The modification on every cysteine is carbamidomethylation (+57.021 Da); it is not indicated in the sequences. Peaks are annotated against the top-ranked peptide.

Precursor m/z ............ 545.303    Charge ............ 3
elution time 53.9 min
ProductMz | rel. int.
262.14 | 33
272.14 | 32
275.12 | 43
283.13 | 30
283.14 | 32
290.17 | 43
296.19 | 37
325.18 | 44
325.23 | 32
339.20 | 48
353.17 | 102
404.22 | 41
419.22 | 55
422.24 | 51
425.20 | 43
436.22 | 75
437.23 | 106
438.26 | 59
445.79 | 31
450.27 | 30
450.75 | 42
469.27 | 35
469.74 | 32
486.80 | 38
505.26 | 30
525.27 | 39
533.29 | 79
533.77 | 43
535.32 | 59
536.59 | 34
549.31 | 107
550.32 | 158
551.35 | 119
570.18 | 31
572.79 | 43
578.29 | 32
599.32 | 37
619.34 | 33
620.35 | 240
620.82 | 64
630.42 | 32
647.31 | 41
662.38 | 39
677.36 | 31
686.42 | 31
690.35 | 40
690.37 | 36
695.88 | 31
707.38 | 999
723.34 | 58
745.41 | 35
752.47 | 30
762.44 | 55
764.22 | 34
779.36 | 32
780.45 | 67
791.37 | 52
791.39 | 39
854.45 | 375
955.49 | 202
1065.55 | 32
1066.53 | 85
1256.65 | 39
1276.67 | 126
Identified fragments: 436.22 = y3 +NFR, 549.31 = y4 +L, 620.35 = y5 +A, 707.38 = y6 +S, 854.45 = y7 +F, 955.49 = y8 +T, 438.26 = b4, 551.35 = b5 +I, 780.45 = b7 +QT, 690.35 = y6-NH3, 419.22 = y7-NH3++, 469.74 = y8-NH3++, 1065.55 = y9-H2O, 1066.53 = y9-NH3, 533.77 = y9-NH3++, 1276.67 = y11-NH3, 662.38 = b6-NH3, 762.44 = b7-H2O, 752.47 = a7, 325.18 = int. NLP, 339.20 = int. PIQ
Peptide: INLPIQTFSALNFR (confident)
Modifications: none; Formula: C76H120N20O20; Share of listed intensity explained: 60%; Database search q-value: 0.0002; Protein match: Desmin (Des, P31001); Protein's organism: Mus musculus

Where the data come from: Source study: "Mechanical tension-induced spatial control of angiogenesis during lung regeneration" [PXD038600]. Sample species: Mus musculus. The study asks how altered mechanical forces after unilateral pneumonectomy spatially control blood vessel formation during mouse lung regrowth. Extracellular matrix was isolated from proximal and peripheral lung regions of sham-operated and pneumonectomy-treated mice (three each) and profiled by proteomics. Sample conditions: strain: C57BL/6; material: lung; extract: extracellular matrix. Digestion: trypsin. Source instrument: Q Exactive HF.